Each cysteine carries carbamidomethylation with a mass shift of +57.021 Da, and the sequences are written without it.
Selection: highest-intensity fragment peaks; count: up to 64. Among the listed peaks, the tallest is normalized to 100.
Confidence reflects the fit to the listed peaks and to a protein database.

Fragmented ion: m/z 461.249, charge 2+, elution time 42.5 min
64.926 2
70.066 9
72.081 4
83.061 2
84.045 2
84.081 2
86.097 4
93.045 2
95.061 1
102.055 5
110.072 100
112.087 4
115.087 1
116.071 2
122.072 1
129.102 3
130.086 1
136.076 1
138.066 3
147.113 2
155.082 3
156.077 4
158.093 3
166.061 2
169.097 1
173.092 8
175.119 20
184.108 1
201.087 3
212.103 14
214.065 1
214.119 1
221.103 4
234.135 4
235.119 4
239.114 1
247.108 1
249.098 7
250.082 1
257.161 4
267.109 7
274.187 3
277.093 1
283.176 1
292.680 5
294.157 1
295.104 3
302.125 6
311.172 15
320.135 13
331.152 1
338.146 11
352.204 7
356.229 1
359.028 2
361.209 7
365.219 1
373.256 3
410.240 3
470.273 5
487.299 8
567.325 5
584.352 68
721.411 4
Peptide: AEHPNVVR (confident)
Modified residues: none; Formula: C39H64N14O12; Calculated monoisotopic mass: 920.4828 Da; Backbone bonds with an ion: 6 of 7; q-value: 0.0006; Taxon: Staphylococcus aureus; Observed mass: 920.483 Da; Cleavage: one end was not made by the enzyme; Stretches of unproven order: A1-E2
Matched peaks:
64.926 2 (n/a)
70.066 9 (Imm-P)
72.081 4 (Imm-V)
83.061 2 (n/a)
84.045 2 (Imm-E-H2O)
84.081 2 (n/a)
86.097 4 (n/a)
93.045 2 (n/a)
95.061 1 (n/a)
102.055 5 (Imm-E)
110.072 100 (Imm-H)
112.087 4 (Imm-R-NH3)
115.087 1 (n/a)
116.071 2 (n/a)
122.072 1 (n/a)
129.102 3 (n/a)
130.086 1 (n/a)
136.076 1 (n/a)
138.066 3 (n/a)
147.113 2 (n/a)
155.082 3 (n/a)
156.077 4 (n/a)
158.093 3 (y_1-NH3)
166.061 2 (n/a)
169.097 1 (n/a)
173.092 8 (a_2)
175.119 20 (y_1)
184.108 1 (internal PN-CO)
201.087 3 (b_2)
212.103 14 (internal PN)
214.065 1 (n/a)
214.119 1 (internal NV)
221.103 4 (n/a)
234.135 4 (n/a)
235.119 4 (internal HP)
239.114 1 (internal EH-CO)
247.108 1 (n/a)
249.098 7 (internal EH-H2O)
250.082 1 (n/a)
257.161 4 (y_2-NH3)
267.109 7 (internal EH)
274.187 3 (y_2)
277.093 1 (n/a)
283.176 1 (n/a)
292.680 5 (y_5++)
294.157 1 (n/a)
295.104 3 (n/a)
302.125 6 (n/a)
311.172 15 (internal PNV)
320.135 13 (b_3-H2O)
331.152 1 (n/a)
338.146 11 (b_3)
352.204 7 (n/a)
356.229 1 (y_3-NH3)
359.028 2 (n/a)
361.209 7 (y_6++)
365.219 1 (n/a)
373.256 3 (y_3)
410.240 3 (internal PNVV)
470.273 5 (y_4-NH3)
487.299 8 (y_4)
567.325 5 (y_5-NH3)
584.352 68 (y_5)
721.411 4 (y_6)

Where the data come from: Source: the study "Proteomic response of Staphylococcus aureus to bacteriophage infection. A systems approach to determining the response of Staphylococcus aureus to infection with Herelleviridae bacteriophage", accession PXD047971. Sample: Staphylococcus aureus. Recorded for this sample: strain: SA191REV (sequence type 239); material: cells; medium: LB. Digestion: trypsin. Analysis was carried out on Q Exactive HF.